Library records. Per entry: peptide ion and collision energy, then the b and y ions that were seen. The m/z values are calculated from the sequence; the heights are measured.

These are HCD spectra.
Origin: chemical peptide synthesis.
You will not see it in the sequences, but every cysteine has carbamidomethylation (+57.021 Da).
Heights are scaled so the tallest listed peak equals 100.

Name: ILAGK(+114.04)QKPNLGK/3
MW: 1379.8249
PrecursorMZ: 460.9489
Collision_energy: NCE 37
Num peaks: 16
147.113 26 y1
204.134 100 y2
227.175 25 b2
298.213 1 b3
317.218 29 y3
427.266 4 b7^2
431.261 2 y4
513.806 17 y8^2
528.314 12 y5
542.317 11 y9^2
577.836 13 y10^2
656.409 32 y6
784.468 17 y7
1026.605 3 y8
1083.627 4 y9
1154.664 2 y10

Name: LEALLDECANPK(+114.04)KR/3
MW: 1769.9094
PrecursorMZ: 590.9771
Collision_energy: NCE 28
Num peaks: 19
175.119 1 y1
243.134 30 b2
314.171 13 b3
427.255 2 b4
494.261 1 y7^2
558.783 7 y8^2
616.296 18 y9^2
642.405 5 y4
655.366 1 b6
672.838 38 y10^2
729.380 27 y11^2
756.448 2 y5
764.899 100 y12^2
784.409 3 b7
827.485 1 y6
829.420 30 y13^2
987.515 1 y7
1116.558 1 y8
1231.585 3 y9

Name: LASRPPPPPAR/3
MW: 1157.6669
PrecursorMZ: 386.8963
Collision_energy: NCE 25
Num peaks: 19
175.119 5 y1
185.128 8 b2
220.634 2 y4^2
263.161 28 b5^2
269.161 2 y5^2
311.687 33 b6^2
317.687 1 y6^2
343.209 21 y3
360.214 12 b7^2
366.214 3 y7^2
428.262 3 b4
440.262 42 y4
444.264 1 y8^2
487.780 73 y9^2
523.299 100 y10^2
525.314 4 b5
537.314 12 y5
634.367 2 y6
731.420 11 y7

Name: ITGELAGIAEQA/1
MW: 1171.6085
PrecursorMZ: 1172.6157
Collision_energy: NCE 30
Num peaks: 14
215.139 11 b2
218.114 22 y2
272.160 5 b3
347.156 9 y3
401.203 48 b4
418.193 7 y4
514.287 11 b5
585.324 15 b6
588.299 10 y6
642.346 100 b7
659.336 7 y7
755.430 27 b8
826.467 13 b9
955.509 8 b10

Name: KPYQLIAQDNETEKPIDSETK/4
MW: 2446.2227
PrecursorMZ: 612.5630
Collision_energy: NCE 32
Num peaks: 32
147.113 7 y1
226.155 6 b2
248.160 19 y2
259.142 4 b4^2
315.684 4 b5^2
372.226 3 b6^2
377.203 2 y3
395.203 4 y7^2
407.745 2 b7^2
459.251 2 y8^2
464.235 18 y4
517.277 31 b4
574.296 10 y10^2
579.262 9 y5
630.361 100 b5
638.817 5 y11^2
692.346 2 y6
695.838 16 y12^2
743.445 28 b6
753.352 35 y13^2
789.399 42 y7
814.482 11 b7
817.381 16 y14^2
852.900 53 y15^2
909.442 4 y16^2
917.494 8 y8
942.541 1 b8
1046.536 5 y9
1057.568 2 b9
1147.584 7 y10
1276.627 1 y11
1505.697 2 y13

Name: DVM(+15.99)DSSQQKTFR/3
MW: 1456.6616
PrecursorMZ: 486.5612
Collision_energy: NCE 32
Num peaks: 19
175.119 16 y1
215.103 25 b2
276.169 2 y4^2
322.187 13 y2
362.138 6 b3
404.227 3 y6^2
423.235 39 y3
447.743 18 y7^2
477.165 1 b4
491.259 69 y8^2
548.773 56 y9^2
551.330 26 y4
622.290 100 y10^2
671.825 1 y11^2
679.389 27 y5
807.447 18 y6
894.479 16 y7
981.511 14 y8
1096.538 5 y9

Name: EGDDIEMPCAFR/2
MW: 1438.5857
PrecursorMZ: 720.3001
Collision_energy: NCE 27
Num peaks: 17
175.119 4 y1
187.071 2 b2
302.098 3 b3
322.187 6 y2
393.224 4 y3
417.125 16 b4
530.209 9 b5
553.255 3 y4
650.308 94 y5
659.252 6 b6
781.348 49 y6
790.292 5 b7
910.391 100 y7
1023.475 14 y8
1118.413 2 b10
1138.502 10 y9
1253.529 3 y10

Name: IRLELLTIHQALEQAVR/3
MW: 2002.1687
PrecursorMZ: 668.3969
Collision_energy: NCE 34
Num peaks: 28
175.119 29 y1
270.192 3 b2
274.187 4 y2
345.224 5 y3
420.271 4 b7^2
473.283 19 y4
512.319 10 b4
526.286 40 y9^2
545.343 28 b9^2
582.828 3 y10^2
602.326 27 y5
609.372 43 b10^2
625.403 12 b5
644.890 27 b11^2
701.432 5 b12^2
715.410 41 y6
738.487 17 b6
765.954 8 b13^2
786.447 100 y7
829.983 5 b14^2
839.535 49 b7
865.502 6 b15^2
867.499 7 y15^2
914.505 87 y8
952.619 79 b8
1051.564 35 y9
1089.678 12 b9
1265.696 3 y11

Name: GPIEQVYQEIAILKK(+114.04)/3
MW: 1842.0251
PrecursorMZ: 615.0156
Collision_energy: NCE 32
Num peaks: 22
155.081 16 b2
261.156 21 y1
268.166 9 b3
308.213 3 y4^2
343.732 2 y5^2
389.251 50 y2
397.208 13 b4
400.274 1 y6^2
502.335 58 y3
525.267 15 b5
615.419 52 y4
624.335 42 b6
686.456 100 y5
787.398 21 b7
799.540 21 y6
915.457 14 b8
928.583 14 y7
1044.500 32 b9
1056.641 3 y8
1157.584 2 b10
1219.704 3 y9
1228.621 2 b11

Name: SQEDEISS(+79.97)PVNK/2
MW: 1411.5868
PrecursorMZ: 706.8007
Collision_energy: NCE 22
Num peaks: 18
147.113 13 y1
216.098 100 b2
261.156 25 y2
345.140 31 b3
457.277 35 y4
460.167 23 b4
589.210 36 b5
599.255 10 y10^2
624.275 31 y5
702.294 38 b6
711.307 99 y6
789.326 19 b7
824.391 55 y7
953.434 20 y8
1068.461 51 y9
1152.446 11 b10
1197.504 75 y10
1266.489 7 b11

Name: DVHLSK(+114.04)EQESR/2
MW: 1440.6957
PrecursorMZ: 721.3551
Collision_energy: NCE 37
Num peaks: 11
175.119 10 y1
262.151 13 y2
352.162 63 b3
519.252 13 y4
552.278 6 b5
614.307 23 y9^2
648.295 9 y5
890.433 14 y6
977.465 100 y7
1090.549 81 y8
1227.608 7 y9

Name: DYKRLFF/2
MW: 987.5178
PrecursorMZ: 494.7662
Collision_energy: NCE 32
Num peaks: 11
166.086 61 y1
279.098 7 b2
313.155 12 y2
355.721 15 y5^2
412.227 12 b6^2
437.253 100 y6^2
563.294 13 b4
582.340 42 y4
676.378 14 b5
710.435 99 y5
823.446 19 b6

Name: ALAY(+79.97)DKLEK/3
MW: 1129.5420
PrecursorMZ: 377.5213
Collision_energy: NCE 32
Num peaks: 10
147.113 100 y1
185.128 31 b2
276.155 33 y2
389.239 41 y3
438.199 44 y6^2
473.718 81 y7^2
517.334 26 y4
632.361 61 y5
875.391 44 y6
946.428 27 y7